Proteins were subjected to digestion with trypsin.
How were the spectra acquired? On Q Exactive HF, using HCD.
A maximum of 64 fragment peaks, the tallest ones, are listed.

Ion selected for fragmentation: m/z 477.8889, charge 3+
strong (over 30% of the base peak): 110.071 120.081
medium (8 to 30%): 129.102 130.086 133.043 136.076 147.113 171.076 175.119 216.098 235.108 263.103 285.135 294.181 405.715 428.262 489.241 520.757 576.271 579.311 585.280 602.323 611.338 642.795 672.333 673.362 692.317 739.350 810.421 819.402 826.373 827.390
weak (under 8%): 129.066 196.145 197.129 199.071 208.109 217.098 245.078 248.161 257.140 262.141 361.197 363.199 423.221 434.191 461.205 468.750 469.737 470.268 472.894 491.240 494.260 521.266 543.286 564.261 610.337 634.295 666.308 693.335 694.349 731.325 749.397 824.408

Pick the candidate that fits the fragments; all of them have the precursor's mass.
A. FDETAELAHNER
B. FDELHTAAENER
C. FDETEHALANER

(C)
Matching b and y ions: 5 for A, 5 for B and 10 for C.

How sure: 99%
Assigned peaks:
110.071  imm(H)
120.081  imm(F)
175.119  y1
235.108  a2
245.078  int DE
263.103  b2
405.715  y7++
489.241  y4
520.757  y9++
576.271  y10-H2O++
585.280  y10++
602.323  y5
642.795  y11++
673.362  y6
810.421  y7